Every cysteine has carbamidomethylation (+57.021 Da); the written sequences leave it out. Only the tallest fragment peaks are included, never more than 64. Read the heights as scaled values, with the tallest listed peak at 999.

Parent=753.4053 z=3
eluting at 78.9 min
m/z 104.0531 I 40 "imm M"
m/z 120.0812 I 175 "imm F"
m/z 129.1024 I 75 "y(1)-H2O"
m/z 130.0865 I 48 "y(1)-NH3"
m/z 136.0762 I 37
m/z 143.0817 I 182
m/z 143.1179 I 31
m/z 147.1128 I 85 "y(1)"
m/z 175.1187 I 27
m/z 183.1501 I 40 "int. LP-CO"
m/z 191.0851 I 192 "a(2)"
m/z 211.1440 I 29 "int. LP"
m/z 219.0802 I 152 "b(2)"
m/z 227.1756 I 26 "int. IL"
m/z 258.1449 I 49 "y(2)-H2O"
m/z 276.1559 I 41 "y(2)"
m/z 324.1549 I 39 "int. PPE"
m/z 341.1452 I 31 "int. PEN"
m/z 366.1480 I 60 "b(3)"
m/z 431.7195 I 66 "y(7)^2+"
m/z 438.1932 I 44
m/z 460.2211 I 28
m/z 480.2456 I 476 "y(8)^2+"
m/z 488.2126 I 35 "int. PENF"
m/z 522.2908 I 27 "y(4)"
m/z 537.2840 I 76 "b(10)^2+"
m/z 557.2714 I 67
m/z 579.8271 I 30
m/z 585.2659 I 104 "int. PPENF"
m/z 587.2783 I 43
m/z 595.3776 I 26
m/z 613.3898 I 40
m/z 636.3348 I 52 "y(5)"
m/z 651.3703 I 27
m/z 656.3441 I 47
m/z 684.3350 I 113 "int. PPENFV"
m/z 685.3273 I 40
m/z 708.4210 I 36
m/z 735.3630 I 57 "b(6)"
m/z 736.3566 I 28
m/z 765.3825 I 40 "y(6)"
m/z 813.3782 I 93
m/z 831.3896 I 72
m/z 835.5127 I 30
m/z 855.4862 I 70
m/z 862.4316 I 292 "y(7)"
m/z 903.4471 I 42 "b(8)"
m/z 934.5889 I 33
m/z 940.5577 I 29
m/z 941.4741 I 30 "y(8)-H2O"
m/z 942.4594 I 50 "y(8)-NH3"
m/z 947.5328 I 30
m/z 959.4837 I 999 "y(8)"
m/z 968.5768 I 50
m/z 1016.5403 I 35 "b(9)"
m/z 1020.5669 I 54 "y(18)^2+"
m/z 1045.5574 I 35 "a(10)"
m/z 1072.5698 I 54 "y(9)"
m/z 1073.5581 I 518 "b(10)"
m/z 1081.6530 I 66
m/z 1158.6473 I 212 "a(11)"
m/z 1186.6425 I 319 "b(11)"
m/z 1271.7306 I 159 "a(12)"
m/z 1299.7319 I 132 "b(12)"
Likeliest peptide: SMFVNRPALGILPPENFVEK
Estimated confidence: 0.99
Matched intensity: 81%; Source protein: 4-aminobutyrate aminotransferase, mitochondrial (ABAT, P80404); Position in protein: 123-142; Organism: Homo sapiens

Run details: The sample was prepared from Homo sapiens. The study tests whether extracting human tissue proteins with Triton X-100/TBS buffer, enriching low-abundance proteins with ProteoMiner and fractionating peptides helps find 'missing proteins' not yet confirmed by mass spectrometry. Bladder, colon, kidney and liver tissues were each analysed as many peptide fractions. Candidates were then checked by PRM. Experimental condition: material: liver tissue; method: LC-MS/MS, Q Exactive HF. The spectra were recorded with HCD fragmentation.